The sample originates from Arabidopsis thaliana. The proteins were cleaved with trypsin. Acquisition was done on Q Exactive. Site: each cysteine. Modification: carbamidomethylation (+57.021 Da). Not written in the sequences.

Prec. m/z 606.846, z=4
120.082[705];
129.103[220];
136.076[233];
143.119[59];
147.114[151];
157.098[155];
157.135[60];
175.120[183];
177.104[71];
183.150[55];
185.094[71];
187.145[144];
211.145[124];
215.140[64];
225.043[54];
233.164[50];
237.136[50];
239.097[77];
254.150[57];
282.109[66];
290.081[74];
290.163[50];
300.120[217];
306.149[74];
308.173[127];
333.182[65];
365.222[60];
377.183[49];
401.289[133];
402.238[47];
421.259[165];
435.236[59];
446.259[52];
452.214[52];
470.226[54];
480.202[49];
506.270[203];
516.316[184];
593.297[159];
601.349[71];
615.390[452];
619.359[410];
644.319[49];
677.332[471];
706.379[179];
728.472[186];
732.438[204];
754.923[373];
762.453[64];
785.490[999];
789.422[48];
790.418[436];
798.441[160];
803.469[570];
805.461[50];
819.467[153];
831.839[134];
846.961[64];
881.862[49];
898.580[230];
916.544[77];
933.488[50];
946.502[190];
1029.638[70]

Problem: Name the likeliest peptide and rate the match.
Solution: TPHVAIIPSPGMGHLIPLVEFAK
Estimated probability: 0.99

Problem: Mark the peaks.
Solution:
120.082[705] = imm. F;
129.103[220] = y1-H2O;
136.076[233] = none;
143.119[59] = none;
147.114[151] = y1;
157.098[155] = none;
157.135[60] = none;
175.120[183] = none;
177.104[71] = none;
183.150[55] = none;
185.094[71] = none;
187.145[144] = none;
211.145[124] = none;
215.140[64] = none;
225.043[54] = none;
233.164[50] = none;
237.136[50] = none;
239.097[77] = none;
254.150[57] = none;
282.109[66] = none;
290.081[74] = none;
290.163[50] = none;
300.120[217] = none;
306.149[74] = none;
308.173[127] = a3;
333.182[65] = none;
365.222[60] = y3;
377.183[49] = none;
401.289[133] = none;
402.238[47] = y7++;
421.259[165] = int. HVAI;
435.236[59] = b4;
446.259[52] = none;
452.214[52] = none;
470.226[54] = none;
480.202[49] = int. PGMGH;
506.270[203] = b5;
516.316[184] = none;
593.297[159] = none;
601.349[71] = b6-H2O;
615.390[452] = none;
619.359[410] = b6;
644.319[49] = none;
677.332[471] = none;
706.379[179] = y13++;
728.472[186] = none;
732.438[204] = b7;
754.923[373] = y14++;
762.453[64] = none;
785.490[999] = none;
789.422[48] = y15-H2O++;
790.418[436] = none;
798.441[160] = y15++;
803.469[570] = y7;
805.461[50] = none;
819.467[153] = none;
831.839[134] = none;
846.961[64] = y16++;
881.862[49] = none;
898.580[230] = none;
916.544[77] = y8;
933.488[50] = none;
946.502[190] = none;
1029.638[70] = y9

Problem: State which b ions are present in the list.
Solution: b4, b5, b6 and b7.

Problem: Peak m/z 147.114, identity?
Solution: The ion y1 accounts for m/z 147.114: the last residue (K), charge 1+.